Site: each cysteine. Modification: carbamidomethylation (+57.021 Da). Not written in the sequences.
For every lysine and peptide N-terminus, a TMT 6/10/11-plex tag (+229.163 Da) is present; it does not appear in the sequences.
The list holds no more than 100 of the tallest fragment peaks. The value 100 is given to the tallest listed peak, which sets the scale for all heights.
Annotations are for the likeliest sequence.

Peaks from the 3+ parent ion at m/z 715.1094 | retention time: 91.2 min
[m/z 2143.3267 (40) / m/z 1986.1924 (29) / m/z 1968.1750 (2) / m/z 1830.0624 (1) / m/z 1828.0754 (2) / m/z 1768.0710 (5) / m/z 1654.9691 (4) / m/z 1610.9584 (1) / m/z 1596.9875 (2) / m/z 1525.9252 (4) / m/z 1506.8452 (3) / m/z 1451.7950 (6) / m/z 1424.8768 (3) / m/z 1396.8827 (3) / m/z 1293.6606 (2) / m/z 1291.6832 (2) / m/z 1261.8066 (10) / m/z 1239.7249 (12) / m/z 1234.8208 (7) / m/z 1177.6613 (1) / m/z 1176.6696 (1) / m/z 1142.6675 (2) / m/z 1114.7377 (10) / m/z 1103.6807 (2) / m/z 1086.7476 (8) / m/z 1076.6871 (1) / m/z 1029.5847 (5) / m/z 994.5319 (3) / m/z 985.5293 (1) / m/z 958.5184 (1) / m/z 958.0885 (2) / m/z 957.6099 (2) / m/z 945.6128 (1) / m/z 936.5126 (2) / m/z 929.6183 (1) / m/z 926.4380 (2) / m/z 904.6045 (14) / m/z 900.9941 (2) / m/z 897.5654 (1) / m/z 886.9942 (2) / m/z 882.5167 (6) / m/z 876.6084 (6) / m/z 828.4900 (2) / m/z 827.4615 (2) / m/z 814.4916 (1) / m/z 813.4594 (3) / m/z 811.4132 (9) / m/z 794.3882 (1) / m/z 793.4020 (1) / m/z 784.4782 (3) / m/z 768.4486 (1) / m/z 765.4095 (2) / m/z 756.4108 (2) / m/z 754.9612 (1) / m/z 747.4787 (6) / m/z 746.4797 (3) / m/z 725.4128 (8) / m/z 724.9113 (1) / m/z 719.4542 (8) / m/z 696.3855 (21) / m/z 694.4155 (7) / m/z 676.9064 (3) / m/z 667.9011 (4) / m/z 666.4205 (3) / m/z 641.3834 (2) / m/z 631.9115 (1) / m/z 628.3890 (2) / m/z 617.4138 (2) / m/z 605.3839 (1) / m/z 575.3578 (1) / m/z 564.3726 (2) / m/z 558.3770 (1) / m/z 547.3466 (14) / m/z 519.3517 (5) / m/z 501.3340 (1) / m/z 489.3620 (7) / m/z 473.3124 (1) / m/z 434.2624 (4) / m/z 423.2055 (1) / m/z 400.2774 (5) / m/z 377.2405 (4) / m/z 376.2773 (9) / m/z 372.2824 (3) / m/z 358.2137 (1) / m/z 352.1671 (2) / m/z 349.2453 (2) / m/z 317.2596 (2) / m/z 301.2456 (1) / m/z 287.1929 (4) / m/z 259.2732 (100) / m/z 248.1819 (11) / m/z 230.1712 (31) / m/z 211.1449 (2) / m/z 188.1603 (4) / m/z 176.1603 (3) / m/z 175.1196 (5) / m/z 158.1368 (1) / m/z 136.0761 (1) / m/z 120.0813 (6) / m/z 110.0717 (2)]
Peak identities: imm. F (120.08); imm. Y (136.08); cleaved tag (230.17); a1 (349.25); internal-PLF (358.21); y1 (376.28); b1 (377.24); b2 (434.26); y2 (489.36); b5^2 (501.33); a3 (519.35); b3 (547.35); y4 (719.45); a4 (876.61); y5 (882.52); b4 (904.60); y6 (1029.58); a6 (1086.75); b6 (1114.74); y7 (1142.67); y8 (1239.72); b7 (1261.81); a8 (1396.88); b8 (1424.88); b9 (1525.93); y9 (1596.99); b10 (1654.97); p (2143.33)
Suggested sequence: FGIKPLFYTELK - 0.99
Mods: only the fixed ones
Theoretical neutral mass: 2142.3061 Da
Precursor mass error: +0.1 ppm
From protein: Asparagine synthetase [glutamine-hydrolyzing] 2 (asnH, P42113)
Residues: 142-153
Organism: Bacillus subtilis

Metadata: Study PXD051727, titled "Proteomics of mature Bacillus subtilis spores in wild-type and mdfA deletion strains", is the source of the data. The sample is from Bacillus subtilis PY79. Experimental condition: strain: PY79; material: mature spores; extract: high pH reversed-phase peptide fraction; fraction: 8. The peptides result from digestion with trypsin. Acquisition instrument: Orbitrap Fusion.